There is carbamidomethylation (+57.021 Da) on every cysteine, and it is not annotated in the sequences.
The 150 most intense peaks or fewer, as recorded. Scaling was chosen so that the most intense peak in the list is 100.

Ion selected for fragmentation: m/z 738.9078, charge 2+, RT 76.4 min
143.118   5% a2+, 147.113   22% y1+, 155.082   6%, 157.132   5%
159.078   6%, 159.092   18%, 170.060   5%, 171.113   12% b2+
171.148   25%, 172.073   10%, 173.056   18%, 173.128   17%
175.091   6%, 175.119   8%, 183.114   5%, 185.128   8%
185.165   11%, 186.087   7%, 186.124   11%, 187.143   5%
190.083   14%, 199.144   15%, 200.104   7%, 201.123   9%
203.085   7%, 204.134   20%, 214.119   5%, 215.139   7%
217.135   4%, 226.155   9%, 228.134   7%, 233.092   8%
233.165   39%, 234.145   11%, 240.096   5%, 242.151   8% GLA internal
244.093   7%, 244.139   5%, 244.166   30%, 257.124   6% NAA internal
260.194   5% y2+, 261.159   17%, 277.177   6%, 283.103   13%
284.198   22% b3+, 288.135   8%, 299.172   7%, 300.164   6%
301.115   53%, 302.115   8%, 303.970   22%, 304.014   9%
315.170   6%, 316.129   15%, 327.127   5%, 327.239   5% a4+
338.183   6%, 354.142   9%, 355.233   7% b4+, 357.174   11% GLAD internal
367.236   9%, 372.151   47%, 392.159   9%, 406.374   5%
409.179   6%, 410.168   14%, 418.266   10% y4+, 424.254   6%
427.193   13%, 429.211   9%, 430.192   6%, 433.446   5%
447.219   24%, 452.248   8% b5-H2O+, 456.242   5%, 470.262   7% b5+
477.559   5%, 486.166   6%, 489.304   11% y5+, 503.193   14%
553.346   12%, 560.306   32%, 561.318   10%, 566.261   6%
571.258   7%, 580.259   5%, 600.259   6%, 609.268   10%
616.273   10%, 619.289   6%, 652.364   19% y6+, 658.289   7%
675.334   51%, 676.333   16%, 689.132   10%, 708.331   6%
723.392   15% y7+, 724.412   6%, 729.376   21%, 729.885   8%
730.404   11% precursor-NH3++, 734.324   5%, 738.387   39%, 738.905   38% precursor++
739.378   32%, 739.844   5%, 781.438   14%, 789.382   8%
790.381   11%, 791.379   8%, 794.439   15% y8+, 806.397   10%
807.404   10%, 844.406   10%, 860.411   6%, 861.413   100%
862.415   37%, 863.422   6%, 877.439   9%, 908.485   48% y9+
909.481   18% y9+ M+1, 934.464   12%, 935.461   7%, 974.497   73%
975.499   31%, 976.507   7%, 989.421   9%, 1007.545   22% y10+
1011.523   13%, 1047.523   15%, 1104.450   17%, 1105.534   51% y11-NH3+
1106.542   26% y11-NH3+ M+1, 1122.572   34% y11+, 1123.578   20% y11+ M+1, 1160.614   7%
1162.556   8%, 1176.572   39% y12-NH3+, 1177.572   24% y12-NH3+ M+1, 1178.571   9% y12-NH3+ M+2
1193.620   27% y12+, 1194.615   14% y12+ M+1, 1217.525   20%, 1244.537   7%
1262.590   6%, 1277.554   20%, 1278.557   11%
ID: LGLADVNAAYAGTLK
Probability: 99%
Also possible: none in contention
Monoisotopic mass: 1475.7984 Da
Explained intensity: 27%
Bonds covered: 12 of 14
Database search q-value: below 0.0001
Stretches of unproven order: L1-G2, G12-T13
Apparently also in the isolation window: DGQAMLWDLNEGK/2 at m/z 738.84, with 173.06 [b2+], 204.13 [y2+], 301.12 [b3+], 372.15 [b4+], 447.22 [y4+], 503.19 [b5+], 560.31 [y5+], 616.27 [b6+], 675.33 [y6+], 861.41 [y7+], 974.50 [y8+]

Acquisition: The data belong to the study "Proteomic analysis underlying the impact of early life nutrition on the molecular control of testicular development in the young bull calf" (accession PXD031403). The specimen is from Bos taurus. Recorded for this sample: material: testes parenchyma. The proteins underwent trypsin digestion. Mass spectrometer: Q Exactive. Fragmentation method: HCD.